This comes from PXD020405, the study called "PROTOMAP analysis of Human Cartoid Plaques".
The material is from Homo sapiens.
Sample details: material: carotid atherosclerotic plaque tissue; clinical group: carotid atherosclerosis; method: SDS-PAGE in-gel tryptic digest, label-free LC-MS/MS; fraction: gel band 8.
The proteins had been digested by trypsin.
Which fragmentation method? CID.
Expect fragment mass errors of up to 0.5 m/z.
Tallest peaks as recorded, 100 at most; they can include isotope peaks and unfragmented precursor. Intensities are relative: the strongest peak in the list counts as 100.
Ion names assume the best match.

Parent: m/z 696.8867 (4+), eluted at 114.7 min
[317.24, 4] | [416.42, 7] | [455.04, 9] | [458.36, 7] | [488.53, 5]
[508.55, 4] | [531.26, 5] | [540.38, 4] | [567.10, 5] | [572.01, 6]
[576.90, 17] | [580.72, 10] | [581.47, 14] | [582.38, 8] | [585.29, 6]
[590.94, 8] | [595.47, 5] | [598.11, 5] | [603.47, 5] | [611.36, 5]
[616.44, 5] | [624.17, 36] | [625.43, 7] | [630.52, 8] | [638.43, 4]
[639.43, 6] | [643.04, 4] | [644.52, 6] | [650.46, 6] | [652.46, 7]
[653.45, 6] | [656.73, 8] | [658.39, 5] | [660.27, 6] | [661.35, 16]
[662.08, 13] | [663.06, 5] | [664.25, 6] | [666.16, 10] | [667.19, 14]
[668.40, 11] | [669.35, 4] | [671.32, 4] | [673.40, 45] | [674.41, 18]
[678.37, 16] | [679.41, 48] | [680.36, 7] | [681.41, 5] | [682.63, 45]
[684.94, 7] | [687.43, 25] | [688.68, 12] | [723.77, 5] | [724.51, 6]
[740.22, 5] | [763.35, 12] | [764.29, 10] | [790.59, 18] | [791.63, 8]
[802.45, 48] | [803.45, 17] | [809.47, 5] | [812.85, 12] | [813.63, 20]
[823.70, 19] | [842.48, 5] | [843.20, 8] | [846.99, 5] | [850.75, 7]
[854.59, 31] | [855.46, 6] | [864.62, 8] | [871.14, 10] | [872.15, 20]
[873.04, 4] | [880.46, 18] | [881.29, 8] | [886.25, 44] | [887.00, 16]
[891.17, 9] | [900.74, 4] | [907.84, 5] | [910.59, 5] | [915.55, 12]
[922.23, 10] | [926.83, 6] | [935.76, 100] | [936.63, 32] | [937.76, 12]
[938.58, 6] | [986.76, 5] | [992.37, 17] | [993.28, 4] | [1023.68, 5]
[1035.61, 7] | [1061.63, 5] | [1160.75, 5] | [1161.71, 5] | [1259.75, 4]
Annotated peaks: 935.76 b18 2+, 802.45 y8, 673.40 y7, 886.25 b17 2+, 624.17 b18 3+, 823.70 b24 3+, 790.59 b23 3+, 880.46 b26 3+, 674.41 y7 M+1, 803.45 y8 M+1, 992.37 b19 2+, 661.35 y20 3+, 662.08 b19 3+, 915.55 y9, 812.85 y16 2+ or b16-H2O 2+, 763.35 y15 2+, 666.16 b13 2+, 580.72 b11 2+, 891.17 y18 2+, 416.42 y4, 660.27 b5, 1061.63 b10, 1160.75 b11, 616.44 y6, 317.24 y3, 1259.75 b12
Ranked matches:
1. VFIYHGSSLGVVAKPSQVLEGEAVGIK	99%
Chemical formula: C128H206N32O37
Matched intensity: 43%
Cleavages seen: 15 of 26
Protein: Integrin alpha-7 (ITGA7, Q13683)
Protein positions: 455-481
Taxon: Homo sapiens
Measured neutral mass: 2783.518 Da
Residues the ladder does not order: V1-H5, G6-S7, S8-L9, K14-Q17, E22-A23, G25-I26